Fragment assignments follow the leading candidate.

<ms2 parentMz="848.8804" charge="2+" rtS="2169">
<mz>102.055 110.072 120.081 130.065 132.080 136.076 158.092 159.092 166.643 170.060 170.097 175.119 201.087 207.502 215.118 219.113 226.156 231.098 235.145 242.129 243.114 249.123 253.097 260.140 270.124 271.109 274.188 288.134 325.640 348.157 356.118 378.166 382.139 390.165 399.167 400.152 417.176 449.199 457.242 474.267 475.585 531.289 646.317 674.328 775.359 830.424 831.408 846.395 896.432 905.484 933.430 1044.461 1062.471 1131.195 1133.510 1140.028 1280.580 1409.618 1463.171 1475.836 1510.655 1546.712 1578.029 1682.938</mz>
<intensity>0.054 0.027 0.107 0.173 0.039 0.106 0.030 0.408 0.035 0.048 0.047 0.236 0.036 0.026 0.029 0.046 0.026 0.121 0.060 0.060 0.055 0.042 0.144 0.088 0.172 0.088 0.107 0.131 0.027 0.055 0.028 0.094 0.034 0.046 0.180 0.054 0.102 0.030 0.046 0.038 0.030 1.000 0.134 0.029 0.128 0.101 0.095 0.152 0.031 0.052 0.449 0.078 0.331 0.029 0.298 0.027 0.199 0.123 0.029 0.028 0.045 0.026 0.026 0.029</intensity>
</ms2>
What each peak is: 175.119 = y(1)+ +R | 474.267 = y(4)+ +PTT | 531.289 = y(5)+ +G | 646.317 = y(6)+ +D | 775.359 = y(7)+ +E | 846.395 = y(8)+ +A | 933.430 = y(9)+ +S | 1062.471 = y(10)+ +E | 1133.510 = y(11)+ +A | 1280.580 = y(12)+ +F | 1409.618 = y(13)+ +E | 1510.655 = y(14)+ +T | 288.134 = b(2)+ +WT | 417.176 = b(3)+ +E | 158.092 = y(1)-NH3+ | 457.242 = y(4)-NH3+ | 1044.461 = y(10)-H2O+ | 270.124 = b(2)-H2O+ | 399.167 = b(3)-H2O+ | 260.140 = a(2)+ | 201.087 = int(AE) | 219.113 = int(FA) | 231.098 = int(TE) | 348.157 = int(EFA) | 378.166 = int(TEF) | 102.055 = Imm-E | 120.081 = Imm-F | 159.092 = Imm-W
First choice: WTEFAESAEDGPTTR, probability 99%
Modified residues: none
Molecular formula: C73H105N19O28
Matched intensity: 72%
Protein match: Beta-ureidopropionase (UPB1, Q9UBR1)
Residues: 135-149
Species: Homo sapiens
Residues whose order the peaks leave open: P12-T14

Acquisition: This one is from Homo sapiens. Conditions of this sample: clinical group: histologically normal; time: adult; material: kidney; extract: basic reversed-phase peptide fractionation; method: basic reversed-phase fractionation, LTQ Orbitrap Velos; fraction: 20. Peptide fragmentation: HCD.